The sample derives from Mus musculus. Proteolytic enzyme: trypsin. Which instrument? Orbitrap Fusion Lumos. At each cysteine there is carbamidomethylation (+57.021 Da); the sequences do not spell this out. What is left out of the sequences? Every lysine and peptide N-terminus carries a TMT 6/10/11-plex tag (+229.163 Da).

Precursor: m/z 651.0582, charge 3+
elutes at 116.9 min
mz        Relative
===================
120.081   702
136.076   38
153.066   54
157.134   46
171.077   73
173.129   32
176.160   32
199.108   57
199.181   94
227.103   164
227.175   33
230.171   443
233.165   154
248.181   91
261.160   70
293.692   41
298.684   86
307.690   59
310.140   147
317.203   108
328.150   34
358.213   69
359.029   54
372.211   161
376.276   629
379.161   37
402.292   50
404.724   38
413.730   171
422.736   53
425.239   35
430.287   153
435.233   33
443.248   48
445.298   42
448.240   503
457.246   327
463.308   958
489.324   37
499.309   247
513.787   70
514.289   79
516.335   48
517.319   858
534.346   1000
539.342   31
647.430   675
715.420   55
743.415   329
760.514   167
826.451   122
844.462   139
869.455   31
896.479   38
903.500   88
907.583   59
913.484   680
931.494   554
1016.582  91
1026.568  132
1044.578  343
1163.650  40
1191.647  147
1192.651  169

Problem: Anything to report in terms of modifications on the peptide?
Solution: No.

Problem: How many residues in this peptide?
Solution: Number of residues: 14.

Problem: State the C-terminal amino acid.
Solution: Lysine, K.

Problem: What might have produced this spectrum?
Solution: SLSPETSLFIIASK
Reliability: 99%

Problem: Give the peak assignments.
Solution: y1 376.276, y2 463.308, y3 534.346, y4 647.430, y5 760.514, y6 907.583, b1 317.203, b2 430.287, b3 517.319, b5 743.415, b6 844.462, b7 931.494, b8 1044.578, b9 1191.647, y2-H2O 445.298, y3-H2O 516.335, b3-H2O 499.309, b6-H2O 826.451, b7-H2O 913.484, b8-H2O 1026.568, a2 402.292, a3 489.324, a5 715.420, a7 903.500, a8 1016.582, a9 1163.650, int. PE-CO 199.108, int. II-CO 199.181, int. PE 227.103, int. II 227.175, int. LF-CO 233.165, int. LF 261.160, int. PET-H2O 310.140, int. PET 328.150, F immonium 120.081, tag ion 230.171, b9 13C 1192.651

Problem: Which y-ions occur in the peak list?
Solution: y1, y2, y3, y4, y5 and y6.

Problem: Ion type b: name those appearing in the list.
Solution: b1, b2, b3, b5, b6, b7, b8 and b9.

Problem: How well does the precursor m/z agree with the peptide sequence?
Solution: Theoretical m/z = 651.0554, thus error = +4.3 ppm.

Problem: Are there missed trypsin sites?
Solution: No missed cleavages.